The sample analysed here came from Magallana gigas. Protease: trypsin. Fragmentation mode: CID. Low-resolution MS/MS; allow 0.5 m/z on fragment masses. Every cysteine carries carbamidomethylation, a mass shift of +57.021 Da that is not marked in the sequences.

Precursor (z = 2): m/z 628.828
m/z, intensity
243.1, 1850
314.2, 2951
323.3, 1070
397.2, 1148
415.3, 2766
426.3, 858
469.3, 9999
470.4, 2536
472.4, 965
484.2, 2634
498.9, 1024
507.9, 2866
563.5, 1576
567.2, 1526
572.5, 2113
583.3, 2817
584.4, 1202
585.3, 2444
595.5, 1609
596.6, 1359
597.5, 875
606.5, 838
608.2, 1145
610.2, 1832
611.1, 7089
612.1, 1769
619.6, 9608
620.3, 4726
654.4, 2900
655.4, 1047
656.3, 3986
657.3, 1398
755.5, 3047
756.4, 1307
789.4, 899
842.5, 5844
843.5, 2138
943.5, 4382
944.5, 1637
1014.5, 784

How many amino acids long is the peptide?
Residues: 12.

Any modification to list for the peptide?
Yes, this peptide has acetylation on the N-terminus.

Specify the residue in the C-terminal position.
Lysine (K).

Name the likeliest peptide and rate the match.
[+42.0106]-AEATSTANPPKK (confidence 99%)

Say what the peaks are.
243.1 is b2 | 314.2 is b3 | 397.2 is b4-H2O | 415.3 is b4 | 469.3 is y4 | 470.4 is y4 13C | 472.4 is y9++ | 484.2 is b5-H2O | 507.9 is y10++ | 572.5 is y11++ | 583.3 is y5 | 584.4 is y5 13C | 585.3 is b6-H2O | 619.6 is precursor-H2O++ | 654.4 is y6 | 655.4 is y6 13C | 656.3 is b7-H2O | 657.3 is b7-H2O 13C | 755.5 is y7 | 756.4 is y7 13C | 842.5 is y8 | 843.5 is y8 13C | 943.5 is y9 | 944.5 is y9 13C | 1014.5 is y10

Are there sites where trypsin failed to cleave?
Missed cleavages: 1; C-terminal to K11.

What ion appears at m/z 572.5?
The ion at m/z 572.5 is y11++, corresponding to the last 11 residues (EATSTANPPKK), charge 2+.

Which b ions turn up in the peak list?
b2, b3 and b4.